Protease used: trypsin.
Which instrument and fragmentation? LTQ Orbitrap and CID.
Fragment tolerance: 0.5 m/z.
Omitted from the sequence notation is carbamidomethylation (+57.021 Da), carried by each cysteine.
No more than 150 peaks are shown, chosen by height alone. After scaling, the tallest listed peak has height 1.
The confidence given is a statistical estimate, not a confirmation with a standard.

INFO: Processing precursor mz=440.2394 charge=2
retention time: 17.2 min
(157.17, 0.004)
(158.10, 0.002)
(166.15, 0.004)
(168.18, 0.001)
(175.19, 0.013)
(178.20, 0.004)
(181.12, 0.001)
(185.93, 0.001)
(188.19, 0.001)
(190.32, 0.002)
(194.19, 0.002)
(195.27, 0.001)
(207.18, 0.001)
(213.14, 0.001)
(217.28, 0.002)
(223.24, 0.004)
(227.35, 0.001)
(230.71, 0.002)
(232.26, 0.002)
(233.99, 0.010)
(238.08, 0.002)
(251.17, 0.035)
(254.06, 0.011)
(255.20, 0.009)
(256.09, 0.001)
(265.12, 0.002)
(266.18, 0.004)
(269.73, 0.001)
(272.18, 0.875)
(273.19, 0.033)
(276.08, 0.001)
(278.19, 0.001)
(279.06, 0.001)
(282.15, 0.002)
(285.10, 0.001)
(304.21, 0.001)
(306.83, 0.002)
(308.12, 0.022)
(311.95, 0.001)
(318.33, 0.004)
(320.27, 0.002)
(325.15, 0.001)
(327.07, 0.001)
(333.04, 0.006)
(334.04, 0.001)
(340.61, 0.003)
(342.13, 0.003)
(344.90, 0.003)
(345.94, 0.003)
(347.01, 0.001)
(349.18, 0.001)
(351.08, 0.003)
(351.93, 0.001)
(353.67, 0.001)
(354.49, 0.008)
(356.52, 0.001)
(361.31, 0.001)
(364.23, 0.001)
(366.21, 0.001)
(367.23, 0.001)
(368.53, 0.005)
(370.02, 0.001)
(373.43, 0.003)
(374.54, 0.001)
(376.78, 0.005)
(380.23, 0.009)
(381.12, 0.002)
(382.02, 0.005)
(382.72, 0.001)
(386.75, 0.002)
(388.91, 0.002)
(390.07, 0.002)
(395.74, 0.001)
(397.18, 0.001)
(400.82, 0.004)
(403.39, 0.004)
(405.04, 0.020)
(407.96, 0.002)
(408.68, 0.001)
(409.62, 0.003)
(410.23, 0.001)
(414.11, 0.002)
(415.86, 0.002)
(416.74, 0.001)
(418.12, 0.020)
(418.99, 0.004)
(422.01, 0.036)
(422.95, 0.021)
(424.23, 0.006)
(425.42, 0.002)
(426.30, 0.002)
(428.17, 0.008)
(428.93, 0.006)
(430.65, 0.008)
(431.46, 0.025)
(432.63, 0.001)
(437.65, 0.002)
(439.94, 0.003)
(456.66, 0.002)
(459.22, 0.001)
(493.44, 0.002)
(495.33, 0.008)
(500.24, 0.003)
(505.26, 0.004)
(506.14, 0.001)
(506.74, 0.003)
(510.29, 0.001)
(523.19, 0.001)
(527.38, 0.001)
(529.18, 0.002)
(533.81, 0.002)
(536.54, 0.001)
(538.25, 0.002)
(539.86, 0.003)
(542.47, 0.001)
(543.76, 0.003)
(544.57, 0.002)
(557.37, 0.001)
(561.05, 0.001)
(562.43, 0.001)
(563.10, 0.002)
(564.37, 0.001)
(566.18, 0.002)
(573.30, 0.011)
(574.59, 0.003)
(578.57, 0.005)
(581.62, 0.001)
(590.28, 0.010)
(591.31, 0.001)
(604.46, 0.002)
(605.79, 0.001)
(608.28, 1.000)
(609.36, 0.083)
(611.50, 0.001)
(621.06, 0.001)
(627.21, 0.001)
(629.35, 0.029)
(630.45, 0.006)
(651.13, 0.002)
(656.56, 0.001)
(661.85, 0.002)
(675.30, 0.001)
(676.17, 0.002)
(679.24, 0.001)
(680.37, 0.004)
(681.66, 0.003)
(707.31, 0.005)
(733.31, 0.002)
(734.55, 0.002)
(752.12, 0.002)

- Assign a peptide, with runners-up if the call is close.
  LHEIDPR
Confidence in the match: strong
Competing matches: none

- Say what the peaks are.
  608.28: b5+
272.18: y2+
609.36: b5+ isotope
251.17: b2+
629.35: y5+
431.46: precursor-H2O++
630.45: y5+ isotope

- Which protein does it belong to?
  Aconitate hydratase (Tb10.61.2880, Q388J9), residues 37 to 43.

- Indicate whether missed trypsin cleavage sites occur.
  The peptide contains none.

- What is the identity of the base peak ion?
  m/z 608.28 is due to b5+, that is, the first 5 residues (LHEID), charge 1+.

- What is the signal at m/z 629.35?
  m/z 629.35 corresponds to y5+, i.e. the last 5 residues (EIDPR), charge 1+.